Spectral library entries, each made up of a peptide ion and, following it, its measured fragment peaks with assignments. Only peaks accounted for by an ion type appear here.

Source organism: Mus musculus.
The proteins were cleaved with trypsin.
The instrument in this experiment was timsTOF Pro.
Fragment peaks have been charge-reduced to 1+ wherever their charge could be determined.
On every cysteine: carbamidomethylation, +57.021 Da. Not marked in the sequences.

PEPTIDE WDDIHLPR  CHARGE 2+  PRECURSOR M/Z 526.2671
865.445 100 "y7" / 750.426 47 "y6" / 667.283 13 "b5" / 635.400 58 "y5" / 522.310 65 "y4" /
417.137 35 "b3" / 274.117 19 "a2" / 261.664 21 "y4++"
Assignment confidence: firm, 99%